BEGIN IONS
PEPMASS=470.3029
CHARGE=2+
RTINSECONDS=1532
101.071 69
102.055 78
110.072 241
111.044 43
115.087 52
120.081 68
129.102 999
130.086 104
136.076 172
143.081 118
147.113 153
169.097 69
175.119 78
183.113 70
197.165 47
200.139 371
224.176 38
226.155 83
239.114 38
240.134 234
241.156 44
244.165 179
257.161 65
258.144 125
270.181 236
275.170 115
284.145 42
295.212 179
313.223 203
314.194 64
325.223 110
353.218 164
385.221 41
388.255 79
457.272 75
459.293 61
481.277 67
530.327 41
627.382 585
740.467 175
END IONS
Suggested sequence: AKLPAAIQK
Estimated probability: 99%
Modifications: none | Formula: C43H78N12O11 | Calculated monoisotopic mass: 938.5913 Da | Explained intensity: 72%
Fragment assignments: 101.071 Q immonium | 115.087 int. AA-CO | 129.102 y1-H2O | 130.086 y1-NH3 | 143.081 int. AA | 147.113 y1 | 169.097 int. PA | 183.113 b2-NH3 | 200.139 b2 | 240.134 int. PAA | 257.161 y2-H2O | 258.144 y2-NH3 | 275.170 y2 | 295.212 b3-H2O | 313.223 b3 | 314.194 y6^2+ | 353.218 int. LPAA | 388.255 y3 | 459.293 y4 | 481.277 int. PAAIQ | 530.327 y5 | 627.382 y6 | 740.467 y7

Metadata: Organism of origin: Drosophila melanogaster. Digestion of the proteins employed trypsin. Instrument: Q Exactive, HCD.